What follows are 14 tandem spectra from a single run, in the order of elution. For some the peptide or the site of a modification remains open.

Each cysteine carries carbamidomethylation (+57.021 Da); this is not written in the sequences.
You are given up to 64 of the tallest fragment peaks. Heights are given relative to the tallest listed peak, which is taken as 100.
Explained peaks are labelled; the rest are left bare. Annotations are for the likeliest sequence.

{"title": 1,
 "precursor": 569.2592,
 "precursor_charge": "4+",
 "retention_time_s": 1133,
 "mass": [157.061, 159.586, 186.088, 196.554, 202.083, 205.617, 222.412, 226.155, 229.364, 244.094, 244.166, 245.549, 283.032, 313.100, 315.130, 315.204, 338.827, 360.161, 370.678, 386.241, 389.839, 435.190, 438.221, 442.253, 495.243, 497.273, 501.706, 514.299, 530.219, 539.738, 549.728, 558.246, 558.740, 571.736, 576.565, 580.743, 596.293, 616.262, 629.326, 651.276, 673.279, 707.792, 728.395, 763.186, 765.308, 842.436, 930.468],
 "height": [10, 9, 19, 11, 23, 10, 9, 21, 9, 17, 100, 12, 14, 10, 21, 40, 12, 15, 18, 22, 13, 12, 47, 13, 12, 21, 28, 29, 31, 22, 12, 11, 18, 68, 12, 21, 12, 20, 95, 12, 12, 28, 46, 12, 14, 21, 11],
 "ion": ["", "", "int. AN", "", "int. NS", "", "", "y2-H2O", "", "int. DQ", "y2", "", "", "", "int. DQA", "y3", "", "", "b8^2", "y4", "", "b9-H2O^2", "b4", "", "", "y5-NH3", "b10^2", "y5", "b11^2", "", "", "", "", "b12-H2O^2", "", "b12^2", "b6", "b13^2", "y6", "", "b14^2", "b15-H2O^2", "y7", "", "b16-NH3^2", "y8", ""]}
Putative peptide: GRSHTGGSM[Oxidation]DGTANSNVDQAAPK (0.99)
Mass error: -0.6 ppm
Bond coverage: 15 of 22
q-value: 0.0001
Measured neutral mass: 2273.008 Da

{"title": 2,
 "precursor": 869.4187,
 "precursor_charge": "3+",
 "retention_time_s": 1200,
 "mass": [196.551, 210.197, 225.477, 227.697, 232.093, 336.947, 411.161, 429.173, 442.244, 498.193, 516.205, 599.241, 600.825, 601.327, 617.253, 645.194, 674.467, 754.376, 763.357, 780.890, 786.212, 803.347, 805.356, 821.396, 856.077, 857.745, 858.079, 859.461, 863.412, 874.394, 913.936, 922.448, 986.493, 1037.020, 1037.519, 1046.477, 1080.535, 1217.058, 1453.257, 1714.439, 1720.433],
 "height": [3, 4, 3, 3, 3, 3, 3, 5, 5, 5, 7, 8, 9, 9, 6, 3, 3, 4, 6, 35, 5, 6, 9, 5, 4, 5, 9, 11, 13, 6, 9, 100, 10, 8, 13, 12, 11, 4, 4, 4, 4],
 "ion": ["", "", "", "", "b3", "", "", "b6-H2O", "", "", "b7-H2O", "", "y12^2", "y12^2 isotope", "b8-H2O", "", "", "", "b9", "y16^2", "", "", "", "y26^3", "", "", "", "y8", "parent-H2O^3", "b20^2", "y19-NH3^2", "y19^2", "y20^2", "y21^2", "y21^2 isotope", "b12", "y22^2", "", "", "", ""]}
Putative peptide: GSSGGTSTKPADSGSEAGGRPATSTLNR (0.90)
Mass error: +0.6 ppm
Bond coverage: 9 of 27
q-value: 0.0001
Measured neutral mass: 2605.234 Da

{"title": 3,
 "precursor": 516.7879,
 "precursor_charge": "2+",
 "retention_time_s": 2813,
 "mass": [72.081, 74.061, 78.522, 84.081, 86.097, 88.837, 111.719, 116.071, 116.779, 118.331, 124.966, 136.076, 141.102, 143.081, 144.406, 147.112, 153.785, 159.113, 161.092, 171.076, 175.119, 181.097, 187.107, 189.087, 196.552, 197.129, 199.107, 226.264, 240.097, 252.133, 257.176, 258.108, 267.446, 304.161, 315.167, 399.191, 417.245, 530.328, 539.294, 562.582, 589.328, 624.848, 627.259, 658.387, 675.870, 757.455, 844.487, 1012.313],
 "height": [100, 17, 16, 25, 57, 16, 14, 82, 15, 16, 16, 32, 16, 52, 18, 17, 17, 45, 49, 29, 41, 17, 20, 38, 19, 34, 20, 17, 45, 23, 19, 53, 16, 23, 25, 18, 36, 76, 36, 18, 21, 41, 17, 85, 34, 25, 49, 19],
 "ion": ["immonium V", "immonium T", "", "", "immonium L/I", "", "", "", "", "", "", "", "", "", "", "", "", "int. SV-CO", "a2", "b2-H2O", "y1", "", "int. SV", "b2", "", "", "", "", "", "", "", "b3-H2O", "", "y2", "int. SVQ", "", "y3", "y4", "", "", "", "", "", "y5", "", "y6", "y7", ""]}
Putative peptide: STSVQLLER (0.99)
Mass error: +0.1 ppm
Bond coverage: 7 of 8
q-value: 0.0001
Measured neutral mass: 1031.561 Da

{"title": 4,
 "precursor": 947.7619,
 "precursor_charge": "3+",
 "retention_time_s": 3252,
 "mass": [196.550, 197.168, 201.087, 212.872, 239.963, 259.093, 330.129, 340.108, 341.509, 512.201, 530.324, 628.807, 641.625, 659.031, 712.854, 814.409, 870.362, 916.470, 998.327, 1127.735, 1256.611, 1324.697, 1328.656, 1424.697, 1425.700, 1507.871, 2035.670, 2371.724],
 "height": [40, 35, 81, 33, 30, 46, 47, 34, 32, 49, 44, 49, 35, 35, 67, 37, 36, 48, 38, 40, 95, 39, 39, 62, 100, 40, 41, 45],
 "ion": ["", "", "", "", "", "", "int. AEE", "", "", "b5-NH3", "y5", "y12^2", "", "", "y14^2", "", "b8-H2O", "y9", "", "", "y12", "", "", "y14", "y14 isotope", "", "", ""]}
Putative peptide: QAAEEMEVEAEEAPAPENGAEETPGKK (0.60)
Measured neutral mass: 2840.264 Da

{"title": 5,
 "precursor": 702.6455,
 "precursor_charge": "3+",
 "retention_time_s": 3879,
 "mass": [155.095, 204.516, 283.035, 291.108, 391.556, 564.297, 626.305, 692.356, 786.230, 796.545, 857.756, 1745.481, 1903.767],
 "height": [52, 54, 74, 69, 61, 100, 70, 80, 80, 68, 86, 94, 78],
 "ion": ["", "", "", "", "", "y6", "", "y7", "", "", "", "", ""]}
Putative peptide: GGSMGMGSGGGAFSSSVQVSSSGK (0.60)
Measured neutral mass: 2104.915 Da

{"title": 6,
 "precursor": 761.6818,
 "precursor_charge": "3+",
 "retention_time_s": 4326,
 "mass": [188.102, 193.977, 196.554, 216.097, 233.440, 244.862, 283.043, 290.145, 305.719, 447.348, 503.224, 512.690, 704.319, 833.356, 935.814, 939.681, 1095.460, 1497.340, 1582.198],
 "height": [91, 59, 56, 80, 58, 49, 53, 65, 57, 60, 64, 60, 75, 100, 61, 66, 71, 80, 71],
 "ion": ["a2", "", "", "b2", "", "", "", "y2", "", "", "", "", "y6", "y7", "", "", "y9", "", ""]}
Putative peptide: NTEISSKLGEEFDETTPDDR (0.90)
Mass error: +2.2 ppm
Bond coverage: 5 of 19
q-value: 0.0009
Measured neutral mass: 2282.024 Da

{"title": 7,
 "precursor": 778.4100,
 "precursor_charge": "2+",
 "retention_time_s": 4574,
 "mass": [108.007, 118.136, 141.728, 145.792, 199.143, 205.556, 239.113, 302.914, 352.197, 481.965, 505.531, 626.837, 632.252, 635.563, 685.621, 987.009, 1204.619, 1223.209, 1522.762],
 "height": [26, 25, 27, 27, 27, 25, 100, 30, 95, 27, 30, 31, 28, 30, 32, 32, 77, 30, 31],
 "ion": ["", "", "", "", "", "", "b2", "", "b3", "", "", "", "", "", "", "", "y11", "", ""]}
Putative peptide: THLPGFVEQASELK (0.60)
Measured neutral mass: 1554.805 Da

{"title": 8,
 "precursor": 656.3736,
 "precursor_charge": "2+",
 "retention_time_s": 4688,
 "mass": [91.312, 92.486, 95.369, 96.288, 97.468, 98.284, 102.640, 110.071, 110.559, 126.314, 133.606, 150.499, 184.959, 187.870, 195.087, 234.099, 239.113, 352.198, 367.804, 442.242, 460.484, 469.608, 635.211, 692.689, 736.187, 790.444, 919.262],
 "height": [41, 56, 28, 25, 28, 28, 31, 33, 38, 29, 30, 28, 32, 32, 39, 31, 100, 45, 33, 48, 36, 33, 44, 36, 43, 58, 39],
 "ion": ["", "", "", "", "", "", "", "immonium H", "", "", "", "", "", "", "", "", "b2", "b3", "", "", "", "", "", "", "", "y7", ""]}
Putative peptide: THLGLPVFNSVK (0.90)
Mass error: -1.5 ppm
Bond coverage: 3 of 11
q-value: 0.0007
Measured neutral mass: 1310.733 Da

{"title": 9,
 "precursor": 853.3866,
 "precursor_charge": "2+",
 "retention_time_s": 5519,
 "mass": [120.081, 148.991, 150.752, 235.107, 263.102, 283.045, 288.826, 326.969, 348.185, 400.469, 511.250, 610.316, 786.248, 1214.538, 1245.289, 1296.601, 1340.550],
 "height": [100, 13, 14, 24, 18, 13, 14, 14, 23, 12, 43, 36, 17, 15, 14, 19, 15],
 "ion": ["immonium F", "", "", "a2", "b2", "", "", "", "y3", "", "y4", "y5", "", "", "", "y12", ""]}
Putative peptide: FDFGGDENTIVYNSK (0.90)
Mass error: -2.6 ppm
Bond coverage: 5 of 14
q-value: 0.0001
Measured neutral mass: 1704.759 Da

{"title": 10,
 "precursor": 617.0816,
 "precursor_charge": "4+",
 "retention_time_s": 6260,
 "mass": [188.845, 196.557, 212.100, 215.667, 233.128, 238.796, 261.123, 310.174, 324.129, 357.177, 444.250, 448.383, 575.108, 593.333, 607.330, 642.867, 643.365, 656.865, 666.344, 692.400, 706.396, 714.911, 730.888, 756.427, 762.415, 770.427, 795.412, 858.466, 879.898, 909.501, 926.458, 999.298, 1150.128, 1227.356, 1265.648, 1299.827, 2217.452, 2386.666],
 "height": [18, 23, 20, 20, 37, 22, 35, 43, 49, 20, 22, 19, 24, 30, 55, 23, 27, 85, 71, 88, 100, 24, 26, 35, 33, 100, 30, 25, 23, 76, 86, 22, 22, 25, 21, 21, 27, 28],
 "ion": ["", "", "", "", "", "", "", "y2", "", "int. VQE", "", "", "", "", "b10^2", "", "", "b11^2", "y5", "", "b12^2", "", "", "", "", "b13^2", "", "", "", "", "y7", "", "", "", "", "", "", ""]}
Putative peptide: VTERLESLREVVQPYVQEYK (0.90)
Mass error: +0.4 ppm
Bond coverage: 6 of 19
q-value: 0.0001
Measured neutral mass: 2464.297 Da

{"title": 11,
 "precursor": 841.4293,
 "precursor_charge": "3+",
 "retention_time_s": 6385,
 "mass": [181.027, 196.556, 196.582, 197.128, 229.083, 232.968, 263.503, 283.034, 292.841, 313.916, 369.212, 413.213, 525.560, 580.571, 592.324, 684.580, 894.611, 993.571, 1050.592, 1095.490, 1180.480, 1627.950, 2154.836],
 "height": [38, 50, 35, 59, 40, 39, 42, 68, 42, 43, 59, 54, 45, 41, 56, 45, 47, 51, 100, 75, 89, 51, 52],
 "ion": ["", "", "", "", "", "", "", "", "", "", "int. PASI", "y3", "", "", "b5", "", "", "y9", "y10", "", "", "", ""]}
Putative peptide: HNLVQTEDSAVFMGPASIIVHEK (0.60)
Measured neutral mass: 2521.266 Da

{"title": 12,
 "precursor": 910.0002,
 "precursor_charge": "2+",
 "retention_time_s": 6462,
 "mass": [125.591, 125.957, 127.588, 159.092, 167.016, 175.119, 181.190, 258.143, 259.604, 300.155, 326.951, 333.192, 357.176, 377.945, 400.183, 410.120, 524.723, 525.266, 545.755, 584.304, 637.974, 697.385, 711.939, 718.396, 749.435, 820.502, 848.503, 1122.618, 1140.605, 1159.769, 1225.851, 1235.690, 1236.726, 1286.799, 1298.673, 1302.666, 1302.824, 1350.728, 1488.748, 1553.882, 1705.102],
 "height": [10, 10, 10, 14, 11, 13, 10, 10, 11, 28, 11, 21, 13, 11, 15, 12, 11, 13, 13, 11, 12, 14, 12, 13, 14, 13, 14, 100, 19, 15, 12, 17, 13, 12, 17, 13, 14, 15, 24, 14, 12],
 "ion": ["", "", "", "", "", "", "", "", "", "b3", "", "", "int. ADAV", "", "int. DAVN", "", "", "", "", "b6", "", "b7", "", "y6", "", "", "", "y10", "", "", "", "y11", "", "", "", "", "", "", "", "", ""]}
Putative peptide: IADAVNIPLGHLEESLK (0.90)
Mass error: -1.6 ppm
Bond coverage: 4 of 16
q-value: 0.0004
Measured neutral mass: 1817.986 Da

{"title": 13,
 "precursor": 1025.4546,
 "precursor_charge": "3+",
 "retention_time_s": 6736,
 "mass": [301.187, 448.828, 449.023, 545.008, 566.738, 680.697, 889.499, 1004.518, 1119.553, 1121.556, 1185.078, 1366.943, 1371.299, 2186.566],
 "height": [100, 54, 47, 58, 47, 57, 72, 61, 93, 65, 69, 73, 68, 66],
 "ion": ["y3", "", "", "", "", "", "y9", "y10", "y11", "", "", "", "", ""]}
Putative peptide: FAGYVTSIAANEQEDDDEDDSSTSLLGPK (0.60)
Measured neutral mass: 3073.342 Da

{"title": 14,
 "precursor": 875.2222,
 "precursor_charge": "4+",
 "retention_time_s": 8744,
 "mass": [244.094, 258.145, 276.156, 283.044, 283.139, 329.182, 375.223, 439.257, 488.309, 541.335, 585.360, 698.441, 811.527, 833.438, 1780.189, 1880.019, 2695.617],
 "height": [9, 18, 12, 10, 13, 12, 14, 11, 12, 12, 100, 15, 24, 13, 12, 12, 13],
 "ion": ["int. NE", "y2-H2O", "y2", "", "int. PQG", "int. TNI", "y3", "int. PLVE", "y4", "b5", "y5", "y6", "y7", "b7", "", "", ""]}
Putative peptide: IVTNIYEPQGIAFVNTHANFLTNELLPLVEK (0.90)
Mass error: -0.3 ppm
Bond coverage: 8 of 30
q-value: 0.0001
Measured neutral mass: 3496.860 Da

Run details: Source species: Sparus aurata. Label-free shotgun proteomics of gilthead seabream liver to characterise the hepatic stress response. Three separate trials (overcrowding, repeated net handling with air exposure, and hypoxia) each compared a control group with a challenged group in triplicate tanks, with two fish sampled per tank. Experimental condition: material: liver; trial: overcrowding; time: 54 days. For digestion, trypsin was used. The data come from Q Exactive.